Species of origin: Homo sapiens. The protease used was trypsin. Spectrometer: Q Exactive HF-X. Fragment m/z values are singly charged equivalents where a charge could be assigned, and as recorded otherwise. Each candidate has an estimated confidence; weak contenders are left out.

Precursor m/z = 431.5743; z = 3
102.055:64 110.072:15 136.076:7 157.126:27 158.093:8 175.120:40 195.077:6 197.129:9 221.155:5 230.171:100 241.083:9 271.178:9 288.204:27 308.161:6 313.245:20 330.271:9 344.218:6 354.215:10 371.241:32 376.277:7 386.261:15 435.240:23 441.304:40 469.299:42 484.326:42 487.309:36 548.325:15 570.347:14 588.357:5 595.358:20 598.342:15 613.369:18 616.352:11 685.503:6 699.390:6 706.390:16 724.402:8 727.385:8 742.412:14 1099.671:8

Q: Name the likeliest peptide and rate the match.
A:
1. EK[+229.1629]EELM[+15.9949]LR (prob. 0.99)

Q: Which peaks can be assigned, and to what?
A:
- 175.120: y1
- 288.204: y2
- 435.240: y3
- 548.325: y4
- 487.309: b2
- 616.352: b3
- 158.093: y1-17
- 271.178: y2-17
- 371.241: y3-64
- 484.326: y4-64
- 613.369: y5-64
- 742.412: y6-64
- 1099.671: y7-64
- 469.299: b2-18
- 598.342: b3-18
- 727.385: b4-18
- 102.055: a1
- 588.357: a3
- 230.171: tag ion

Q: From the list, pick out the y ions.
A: y1, y2, y3 and y4.

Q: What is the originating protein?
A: Ezrin (EZR, P15311), residues 343 to 350.

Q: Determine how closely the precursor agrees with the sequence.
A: Calculated m/z: 431.5742; error: +0.1 ppm.